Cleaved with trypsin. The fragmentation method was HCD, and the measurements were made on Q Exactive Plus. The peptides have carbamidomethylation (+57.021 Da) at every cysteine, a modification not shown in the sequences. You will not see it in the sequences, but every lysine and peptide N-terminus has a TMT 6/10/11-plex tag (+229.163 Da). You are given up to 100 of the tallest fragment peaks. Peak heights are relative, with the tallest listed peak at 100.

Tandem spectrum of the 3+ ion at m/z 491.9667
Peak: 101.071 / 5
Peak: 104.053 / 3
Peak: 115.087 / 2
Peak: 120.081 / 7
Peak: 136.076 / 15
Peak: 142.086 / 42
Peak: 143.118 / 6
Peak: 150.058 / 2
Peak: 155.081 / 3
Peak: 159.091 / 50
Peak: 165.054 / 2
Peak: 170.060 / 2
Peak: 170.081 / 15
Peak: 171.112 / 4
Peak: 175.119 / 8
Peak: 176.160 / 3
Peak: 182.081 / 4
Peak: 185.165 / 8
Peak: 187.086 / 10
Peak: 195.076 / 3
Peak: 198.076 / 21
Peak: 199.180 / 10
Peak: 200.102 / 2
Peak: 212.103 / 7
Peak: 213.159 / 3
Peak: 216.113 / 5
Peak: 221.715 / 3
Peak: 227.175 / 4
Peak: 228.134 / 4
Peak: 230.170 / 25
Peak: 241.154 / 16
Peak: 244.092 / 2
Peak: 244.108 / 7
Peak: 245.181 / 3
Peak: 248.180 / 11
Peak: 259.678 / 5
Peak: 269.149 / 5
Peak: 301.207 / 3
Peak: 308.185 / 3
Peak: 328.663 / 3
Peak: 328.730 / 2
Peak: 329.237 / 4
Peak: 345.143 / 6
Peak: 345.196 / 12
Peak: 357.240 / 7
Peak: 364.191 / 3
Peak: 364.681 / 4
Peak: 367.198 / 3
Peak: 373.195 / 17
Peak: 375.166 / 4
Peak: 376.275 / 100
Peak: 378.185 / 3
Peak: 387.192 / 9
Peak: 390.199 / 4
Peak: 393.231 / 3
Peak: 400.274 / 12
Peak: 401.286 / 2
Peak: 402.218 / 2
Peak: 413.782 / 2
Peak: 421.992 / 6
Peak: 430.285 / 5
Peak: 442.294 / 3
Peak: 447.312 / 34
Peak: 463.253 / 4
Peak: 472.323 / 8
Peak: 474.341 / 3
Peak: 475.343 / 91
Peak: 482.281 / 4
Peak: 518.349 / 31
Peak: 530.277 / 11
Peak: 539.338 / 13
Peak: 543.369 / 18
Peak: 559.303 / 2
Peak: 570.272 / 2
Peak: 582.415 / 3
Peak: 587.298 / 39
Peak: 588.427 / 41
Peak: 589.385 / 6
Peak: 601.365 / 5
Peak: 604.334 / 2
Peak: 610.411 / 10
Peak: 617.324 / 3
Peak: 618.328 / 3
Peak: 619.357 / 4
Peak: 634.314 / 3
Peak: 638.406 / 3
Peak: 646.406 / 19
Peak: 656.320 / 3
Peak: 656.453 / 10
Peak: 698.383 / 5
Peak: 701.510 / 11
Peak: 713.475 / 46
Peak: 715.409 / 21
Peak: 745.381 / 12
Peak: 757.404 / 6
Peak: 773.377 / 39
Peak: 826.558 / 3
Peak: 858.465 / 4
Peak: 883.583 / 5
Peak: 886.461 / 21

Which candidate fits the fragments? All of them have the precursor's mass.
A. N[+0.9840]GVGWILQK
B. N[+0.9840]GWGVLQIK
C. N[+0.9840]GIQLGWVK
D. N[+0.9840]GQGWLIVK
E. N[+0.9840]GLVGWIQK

Final answer: D, N[+0.9840]GQGWLIVK. Compare the matched b and y ions: 3 for A, 4 for B, 4 for C, 10 for D and 3 for E.

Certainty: 0.99
Assignments: y1 376.275 | y2 475.343 | y3 588.427 | y4 701.510 | b1 345.196 | b2 402.218 | b3 530.277 | b4 587.298 | b5 773.377 | b6 886.461 | b4-NH3 570.272 | a4 559.303 | a5 745.381 | a6 858.465 | imm. Q 101.071 | imm. W 159.091 | cleaved tag 230.170